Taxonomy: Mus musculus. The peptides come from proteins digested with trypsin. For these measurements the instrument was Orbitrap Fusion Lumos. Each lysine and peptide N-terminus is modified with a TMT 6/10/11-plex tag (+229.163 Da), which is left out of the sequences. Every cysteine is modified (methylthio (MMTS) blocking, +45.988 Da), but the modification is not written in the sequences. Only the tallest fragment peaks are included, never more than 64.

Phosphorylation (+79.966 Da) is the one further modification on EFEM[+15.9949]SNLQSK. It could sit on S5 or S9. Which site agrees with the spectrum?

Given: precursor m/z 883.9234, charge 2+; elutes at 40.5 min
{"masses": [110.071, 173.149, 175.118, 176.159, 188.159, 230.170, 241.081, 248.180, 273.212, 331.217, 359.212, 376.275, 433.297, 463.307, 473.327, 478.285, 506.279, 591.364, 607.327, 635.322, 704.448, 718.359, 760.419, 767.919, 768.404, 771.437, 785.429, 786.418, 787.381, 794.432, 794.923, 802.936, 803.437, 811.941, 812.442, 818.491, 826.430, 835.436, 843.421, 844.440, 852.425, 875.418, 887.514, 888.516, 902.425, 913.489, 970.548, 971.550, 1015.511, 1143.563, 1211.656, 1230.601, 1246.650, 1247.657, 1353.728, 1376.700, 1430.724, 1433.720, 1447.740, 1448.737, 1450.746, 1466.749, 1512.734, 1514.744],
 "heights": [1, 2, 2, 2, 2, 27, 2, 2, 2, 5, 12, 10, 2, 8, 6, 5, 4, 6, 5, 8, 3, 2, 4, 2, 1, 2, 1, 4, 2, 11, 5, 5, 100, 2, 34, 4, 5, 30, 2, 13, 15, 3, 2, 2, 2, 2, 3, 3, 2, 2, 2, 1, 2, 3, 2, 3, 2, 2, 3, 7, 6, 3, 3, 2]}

Fits S5, not S9: y2 at 463.307, y3 at 591.364 and y5 at 818.491. The modification resides on S5; written in full, EFEM[+15.9949]S[+79.9663]NLQSK.

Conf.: confident
Fragment assignments:
intact tag: 230.170
a1: 331.217
b1: 359.212
y1: 376.275
y2: 463.307
a2: 478.285
b2: 506.279
y3: 591.364
a3: 607.327
b3: 635.322
y4: 704.448
b4-CH4SO: 718.359
y5: 818.491
precursor-NH3++: 875.418
y6-H3PO4: 887.514
y6-H3PO4 iso1: 888.516